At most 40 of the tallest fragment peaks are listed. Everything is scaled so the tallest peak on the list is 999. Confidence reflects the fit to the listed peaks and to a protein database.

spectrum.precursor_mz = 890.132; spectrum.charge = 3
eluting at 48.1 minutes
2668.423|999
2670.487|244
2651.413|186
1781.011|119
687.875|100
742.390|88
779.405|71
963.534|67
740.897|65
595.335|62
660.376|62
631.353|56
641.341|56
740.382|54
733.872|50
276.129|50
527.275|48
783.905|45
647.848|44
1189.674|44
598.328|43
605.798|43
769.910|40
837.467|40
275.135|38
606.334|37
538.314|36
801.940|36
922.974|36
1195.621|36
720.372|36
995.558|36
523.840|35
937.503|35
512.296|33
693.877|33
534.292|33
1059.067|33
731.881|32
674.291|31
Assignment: AAFYVDKSLAEVNAGGIATAIQHHGK, 60% or anything else, 40%
Measured neutral mass: 2667.374 Da
Fragment annotation:
- y10++, 538.314
- y12++, 595.335
- b12++, 647.848
- y14++, 687.875
- b14-NH3++, 731.881
- b14++, 740.382
- y16++, 801.940
- y17++, 837.467
- y19++, 937.503
- y21++, 1059.067
- y12, 1189.674
- b11, 1195.621
- p, 2668.423

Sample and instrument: The sample was taken from Arabidopsis thaliana. Experimental condition: material: seedlings; time: 10 days; extract: anti-GFP immunoprecipitation. Protein cleavage by trypsin. The mass spectrometer used was timsTOF Pro, with CID as the fragmentation method.